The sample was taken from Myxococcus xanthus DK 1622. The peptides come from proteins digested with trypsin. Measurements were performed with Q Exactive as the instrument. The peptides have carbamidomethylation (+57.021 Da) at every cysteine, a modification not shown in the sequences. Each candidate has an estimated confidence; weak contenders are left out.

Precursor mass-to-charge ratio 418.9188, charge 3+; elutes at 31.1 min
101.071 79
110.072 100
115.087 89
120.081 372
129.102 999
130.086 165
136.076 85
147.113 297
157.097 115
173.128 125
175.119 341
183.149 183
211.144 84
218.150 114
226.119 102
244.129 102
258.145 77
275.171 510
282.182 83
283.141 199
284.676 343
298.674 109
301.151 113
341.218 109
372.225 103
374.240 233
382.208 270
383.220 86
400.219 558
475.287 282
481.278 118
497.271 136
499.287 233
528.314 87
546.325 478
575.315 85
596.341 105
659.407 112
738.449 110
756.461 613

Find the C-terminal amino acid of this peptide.
Lysine [K].

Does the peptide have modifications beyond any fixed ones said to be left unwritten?
No reportable modification.

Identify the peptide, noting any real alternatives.
VGDKVPLATVGAK (99%)

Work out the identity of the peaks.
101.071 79 n/a
110.072 100 n/a
115.087 89 n/a
120.081 372 n/a
129.102 999 a2
130.086 165 y1-NH3
136.076 85 n/a
147.113 297 y1
157.097 115 b2
173.128 125 n/a
175.119 341 n/a
183.149 183 int(PL-CO)
211.144 84 int(PL)
218.150 114 y2
226.119 102 n/a
244.129 102 a3
258.145 77 y3-NH3
275.171 510 y3
282.182 83 int(PLA)
283.141 199 n/a
284.676 343 n/a
298.674 109 b6²⁺
301.151 113 int(GDK)
341.218 109 n/a
372.225 103 a4
374.240 233 y4
382.208 270 b4-H2O
383.220 86 n/a
400.219 558 b4
475.287 282 y5
481.278 118 b5-H2O
497.271 136 n/a
499.287 233 b5
528.314 87 y6-H2O
546.325 478 y6
575.315 85 n/a
596.341 105 b6
659.407 112 y7
738.449 110 y8-H2O
756.461 613 y8

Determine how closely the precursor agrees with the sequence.
From the calculated m/z, 418.9187, an error of +0.2 ppm follows.

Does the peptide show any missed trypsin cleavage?
It contains 1, located after K4.